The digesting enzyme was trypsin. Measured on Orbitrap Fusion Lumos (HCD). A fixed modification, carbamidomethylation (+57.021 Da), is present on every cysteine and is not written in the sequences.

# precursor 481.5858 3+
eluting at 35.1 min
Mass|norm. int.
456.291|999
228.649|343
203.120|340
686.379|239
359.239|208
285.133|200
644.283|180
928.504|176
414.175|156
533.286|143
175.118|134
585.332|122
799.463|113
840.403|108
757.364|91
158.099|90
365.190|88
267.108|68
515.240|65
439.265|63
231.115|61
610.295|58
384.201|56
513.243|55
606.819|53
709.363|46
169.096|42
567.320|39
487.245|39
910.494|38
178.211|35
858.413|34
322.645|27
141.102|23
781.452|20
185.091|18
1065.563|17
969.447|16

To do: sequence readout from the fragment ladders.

Given a precursor m/z of 481.5858 and a charge of 3+, the neutral mass equals 1441.736 Da.

y series, read from the C-terminus, starting from water plus a proton (19.018):
y1 175.118: +156.100 = R
y3 359.239: +184.121 = a mass that would fit A + L/I
y4 456.291: +97.052 = P
y5 585.332: +129.041 = E
y6 686.379: +101.047 = T
y7 799.463: +113.084 = L/I
y8 928.504: +129.041 = E
y9 1065.563: +137.059 = H
Last y ion to whole peptide (MH+): 377.18 = an open gap

Series: b; read from: N-terminus; start: a proton (1.007):
b2 231.115: +230.108 = a mass that would fit E + T, or M + V
b4 515.240: +284.125 = a mass that would fit F + H
b5 644.283: +129.043 = E
b6 757.364: +113.081 = L/I
b7 858.413: +101.049 = T

From b 231.115, y 1065.563 and the neutral mass: 147.07 = F

From these steps alone: [gap 230.108]FHELTEP[gap 184.121]R. Leu and Ile weigh the same, so both are written L.

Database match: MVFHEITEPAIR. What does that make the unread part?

230.108 = MV (calculated 230.109)
184.121 = AI (calculated 184.121)
Calculated mass 1441.739 Da; observed 1441.736 Da.

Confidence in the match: 0.99
Fragment matches: int. PA-CO 141.102, int. PA 169.096, y1 175.118, a2 203.120, y4^2 228.649, b2 231.115, int. HE 267.108, int. FH 285.133, b5^2 322.645, y3 359.239, int. VFH 384.201, int. FHE 414.175, y4-NH3 439.265, y4 456.291, a4 487.245, int. VFHE 513.243, b4 515.240, y9^2 533.286, y5-H2O 567.320, y5 585.332, y10^2 606.819, b5 644.283, y6 686.379, b6 757.364, y7-H2O 781.452, y7 799.463, b7-H2O 840.403, b7 858.413, y8-H2O 910.494, y8 928.504, b8-H2O 969.447, y9 1065.563